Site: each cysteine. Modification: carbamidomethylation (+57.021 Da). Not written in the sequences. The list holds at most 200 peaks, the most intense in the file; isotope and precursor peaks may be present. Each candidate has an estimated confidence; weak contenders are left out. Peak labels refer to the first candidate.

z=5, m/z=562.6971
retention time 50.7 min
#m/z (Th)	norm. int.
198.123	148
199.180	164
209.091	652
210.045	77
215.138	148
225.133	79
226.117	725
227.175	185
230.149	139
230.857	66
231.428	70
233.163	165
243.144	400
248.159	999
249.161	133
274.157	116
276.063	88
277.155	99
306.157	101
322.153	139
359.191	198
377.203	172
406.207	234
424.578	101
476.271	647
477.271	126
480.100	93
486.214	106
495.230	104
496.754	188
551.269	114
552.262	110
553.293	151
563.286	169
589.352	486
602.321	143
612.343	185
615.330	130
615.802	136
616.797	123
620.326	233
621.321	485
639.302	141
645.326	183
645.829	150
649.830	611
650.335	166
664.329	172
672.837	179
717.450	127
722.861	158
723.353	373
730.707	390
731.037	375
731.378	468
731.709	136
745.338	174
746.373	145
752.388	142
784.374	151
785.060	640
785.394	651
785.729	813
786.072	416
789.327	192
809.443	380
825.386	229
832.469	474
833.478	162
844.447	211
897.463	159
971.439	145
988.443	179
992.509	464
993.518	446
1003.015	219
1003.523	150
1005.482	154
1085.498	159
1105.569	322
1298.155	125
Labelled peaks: 198.12 PQ-CO internal | 215.14 b2 | 226.12 PQ internal | 230.15 y2-H2O | 243.14 NK internal | 248.16 y2 | 249.16 y2 iso1 | 276.06 CD internal | 359.19 y3-H2O | 377.20 y3 | 406.21 NKY internal | 476.27 y4 | 477.27 y4 iso1 | 496.75 y8++ | 553.29 y9++ | 589.35 y5 | 602.32 b5-H2O | 615.33 y15+++ | 620.33 b5 | 649.83 b10-H2O++ | 650.34 b10-H2O++ iso1 | 717.45 y6 | 722.86 b11++ | 730.71 y17+++ | 731.04 y17+++ iso1 | 731.38 y17+++ iso2 | 731.71 y17+++ iso3 | 785.06 y18+++ | 785.39 y18+++ iso1 | 785.73 y18+++ iso2 | 832.47 y7 | 833.48 y7 iso1 | 844.45 y14++ | 992.51 y8 | 993.52 y8 iso1 | 1105.57 y9 | 1298.16 y20++
Proposed sequence: TLNKYWCRPPQIFLCDKIVETK, almost certain, 99%
Modifications: only the fixed ones
Calculated monoisotopic mass: 2808.4455 Da
Share of listed intensity explained: 61%
Source protein: CMRF35-like molecule 8 (CD300A, Q9UGN4)
Protein positions: 44-65
Taxon: Homo sapiens
Precursor neutral mass: 2808.449 Da
Residues whose order the peaks leave open: T1-L2, N3-K4, W6-C7, P9-Q11, I12-F13, T21-K22

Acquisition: Biological source: Homo sapiens. The sample: material: urine; method: MStern blot, Q Exactive, 75 min gradient, DDA. Proteolysis was carried out with trypsin. Frag. method: HCD.